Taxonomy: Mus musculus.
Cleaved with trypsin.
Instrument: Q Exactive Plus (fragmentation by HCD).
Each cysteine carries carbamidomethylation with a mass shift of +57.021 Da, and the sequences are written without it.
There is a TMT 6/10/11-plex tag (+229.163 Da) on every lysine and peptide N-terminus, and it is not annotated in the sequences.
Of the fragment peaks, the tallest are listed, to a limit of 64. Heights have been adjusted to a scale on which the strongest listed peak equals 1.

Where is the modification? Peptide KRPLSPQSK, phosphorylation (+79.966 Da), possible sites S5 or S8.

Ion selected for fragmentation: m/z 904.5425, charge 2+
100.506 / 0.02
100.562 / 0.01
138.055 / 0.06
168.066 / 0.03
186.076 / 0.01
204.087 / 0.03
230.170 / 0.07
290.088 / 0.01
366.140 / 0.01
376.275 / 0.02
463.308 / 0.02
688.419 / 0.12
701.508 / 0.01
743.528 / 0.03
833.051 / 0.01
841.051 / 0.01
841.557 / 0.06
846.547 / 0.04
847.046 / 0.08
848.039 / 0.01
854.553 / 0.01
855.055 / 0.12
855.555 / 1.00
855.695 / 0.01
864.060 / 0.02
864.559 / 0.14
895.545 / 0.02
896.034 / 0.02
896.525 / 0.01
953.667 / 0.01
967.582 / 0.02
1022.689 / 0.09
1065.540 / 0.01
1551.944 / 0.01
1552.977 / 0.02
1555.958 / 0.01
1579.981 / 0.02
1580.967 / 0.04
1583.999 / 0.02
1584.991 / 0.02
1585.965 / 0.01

Result: site S5, KRPLS(ph)PQSK. Looking at y2 at 463.308 and y4 at 688.419, the match is with S5, not with S8.

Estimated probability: 99%
Peak annotations: y1 at 376.275, y2 at 463.308, y4 at 688.419, b2 at 743.528, b4 at 953.667, y7-H3PO4 at 967.582, b5-H3PO4 at 1022.689, precursor-H3PO4^2 at 855.555, precursor-H2O^2 at 895.545, precursor-NH3^2 at 896.034, cleaved tag at 230.170